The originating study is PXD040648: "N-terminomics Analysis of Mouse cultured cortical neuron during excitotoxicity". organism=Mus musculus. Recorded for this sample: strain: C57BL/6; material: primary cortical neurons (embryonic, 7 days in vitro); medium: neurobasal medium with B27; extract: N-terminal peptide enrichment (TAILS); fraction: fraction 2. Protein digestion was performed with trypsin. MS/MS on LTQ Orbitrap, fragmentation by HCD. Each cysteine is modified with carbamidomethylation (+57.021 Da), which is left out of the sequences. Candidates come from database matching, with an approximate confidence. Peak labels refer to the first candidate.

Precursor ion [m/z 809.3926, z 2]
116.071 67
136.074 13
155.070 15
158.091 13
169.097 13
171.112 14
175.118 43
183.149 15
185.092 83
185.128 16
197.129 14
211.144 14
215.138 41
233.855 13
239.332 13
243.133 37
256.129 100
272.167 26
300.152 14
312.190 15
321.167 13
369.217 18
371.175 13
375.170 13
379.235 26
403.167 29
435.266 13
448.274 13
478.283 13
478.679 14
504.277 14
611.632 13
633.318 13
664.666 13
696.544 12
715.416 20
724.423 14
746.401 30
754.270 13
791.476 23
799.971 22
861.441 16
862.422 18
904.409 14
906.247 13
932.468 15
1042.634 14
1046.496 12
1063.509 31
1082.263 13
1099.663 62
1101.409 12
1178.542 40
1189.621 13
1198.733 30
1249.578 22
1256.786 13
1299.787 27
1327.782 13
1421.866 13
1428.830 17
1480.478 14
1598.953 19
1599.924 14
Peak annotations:
- y1 +R, 175.118
- y4 +ELS, 504.277
- y5 +E, 633.318
- y6 +L, 746.401
- y7 +D, 861.441
- y8 +A, 932.468
- y9 +M, 1063.509
- y10 +D, 1178.542
- y11 +A, 1249.578
- b2 +[+42.0106]-AA, 185.092
- b3 +A, 256.129
- b4 +L, 369.217
- y1-NH3, 158.091
- y9-NH3, 1046.496
- LAD internal, 300.152
Peptide: [+42.0106]-AAALADMADLEELSR 0.99
Modified residues: acetylation on the N-terminus; Chemical formula: C67H112N18O26S; Precursor error: -0.6 ppm; Explained intensity: 33%; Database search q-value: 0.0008; Source protein: Zinc finger protein AEBP2 (Aebp2, Q9Z248); Organism: Mus musculus